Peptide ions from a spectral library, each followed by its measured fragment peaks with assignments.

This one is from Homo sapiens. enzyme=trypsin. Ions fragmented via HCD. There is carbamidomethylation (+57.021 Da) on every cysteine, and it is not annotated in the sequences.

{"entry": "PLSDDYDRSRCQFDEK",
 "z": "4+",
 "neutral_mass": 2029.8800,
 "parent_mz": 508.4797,
 "peakList": [[120.0818,5,"imm(F)"],[129.1030,40,"y1-H2O"],[130.0870,23,"y1-NH3"],[136.0763,13,"imm(Y)"],[147.1134,26,"y1"],[183.1500,74,"a2"],[199.1814,17],[201.1243,5,"int LS"],[211.1450,20,"b2"],[227.1765,5],[240.1354,11],[258.1459,61,"y2-H2O"],[276.1564,45,"y2"],[358.2116,5],[475.7187,13],[501.8958,11,"y11+++"],[528.2302,6,"b5"],[540.2389,13,"y12+++"],[580.2495,5],[585.9196,25,"b14+++"],[607.5908,54,"y14+++"],[613.2905,5,"y9++"],[614.7635,22],[639.2737,5],[645.2856,39,"y15+++"],[672.2781,17],[729.7897,9],[737.3093,7],[773.3077,100],[787.4053,7],[788.4072,16],[809.8428,5],[823.8305,5],[829.8501,64],[837.8329,16],[846.8348,14],[867.3661,6,"y13++"],[894.3718,11],[903.3755,9],[910.8839,11,"y14++"]]}
Estimated probability: 0.99